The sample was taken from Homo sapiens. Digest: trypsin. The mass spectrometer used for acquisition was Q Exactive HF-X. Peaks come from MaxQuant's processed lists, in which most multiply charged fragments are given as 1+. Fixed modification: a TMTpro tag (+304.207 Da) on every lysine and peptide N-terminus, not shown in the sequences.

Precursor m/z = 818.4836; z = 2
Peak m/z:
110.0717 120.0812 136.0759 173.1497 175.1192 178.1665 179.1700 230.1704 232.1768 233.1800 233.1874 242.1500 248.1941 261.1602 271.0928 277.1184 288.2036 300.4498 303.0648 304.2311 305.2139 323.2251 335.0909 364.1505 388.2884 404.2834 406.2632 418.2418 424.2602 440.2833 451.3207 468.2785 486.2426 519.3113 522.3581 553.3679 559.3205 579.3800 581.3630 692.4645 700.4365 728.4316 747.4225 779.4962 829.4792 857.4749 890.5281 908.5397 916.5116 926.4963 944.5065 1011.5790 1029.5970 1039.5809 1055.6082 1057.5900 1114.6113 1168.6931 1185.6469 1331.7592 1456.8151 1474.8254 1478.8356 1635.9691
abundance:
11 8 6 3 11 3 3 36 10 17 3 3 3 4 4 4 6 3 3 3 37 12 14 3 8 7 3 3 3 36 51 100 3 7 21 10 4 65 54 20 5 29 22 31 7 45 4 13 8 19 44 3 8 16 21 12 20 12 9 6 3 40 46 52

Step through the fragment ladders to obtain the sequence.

Precursor: m/z 818.4836; charge: 2+; neutral mass: 1634.953 Da.

y series, read from the C-terminus, starting from water plus a proton (19.018):
y1 451.3207: +432.3029 = K(+304.21)
y2 522.3581: +71.0374 = A
y3 579.3800: +57.0219 = G
y4 692.4645: +113.0845 = L/I
y5 779.4962: +87.0317 = S
y6 908.5397: +129.0435 = E
y7 1055.6082: +147.0685 = F
y8 1168.6931: +113.0849 = L/I
What remains between the final y ion and the whole peptide (MH+)? 467.27 = Y with the terminal +304.21

The b ions, taken from the N-terminus, build up from a proton (1.007):
b1 468.2785: +467.2712 = Y with the terminal +304.21
b2 581.3630: +113.0845 = L/I
b3 728.4316: +147.0686 = F
b4 857.4749: +129.0433 = E
b5 944.5065: +87.0316 = S
b6 1057.5900: +113.0835 = L/I
b7 1114.6113: +57.0213 = G
b8 1185.6469: +71.0356 = A
The gap from the last b ion to the whole peptide (MH+, less water) is 432.30, which corresponds to K(+304.21)

The matched peptide reads YIFESIGAK and has a calculated mass of 1634.953 Da. The masses do not tell L from I, so that choice is not read from the ladders.

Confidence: 99%
Assigned peaks: 120.08 [imm. F]; 136.08 [imm. Y]; 242.15 [int(IGA)]; 261.16 [int(IF)]; 277.12 [int(FE)]; 305.21 [whole tag]; 364.15 [int(FES)]; 440.28 [a1]; 451.32 [y1]; 468.28 [b1]; 522.36 [y2]; 553.37 [a2]; 579.38 [y3]; 581.36 [b2]; 692.46 [y4]; 700.44 [a3]; 728.43 [b3]; 779.50 [y5]; 829.48 [a4]; 857.47 [b4]; 890.53 [y6-H2O]; 908.54 [y6]; 916.51 [a5]; 926.50 [b5-H2O]; 944.51 [b5]; 1029.60 [a6]; 1039.58 [b6-H2O]; 1055.61 [y7]; 1057.59 [b6]; 1114.61 [b7]; 1168.69 [y8]; 1185.65 [b8]; 1635.97 [precursor]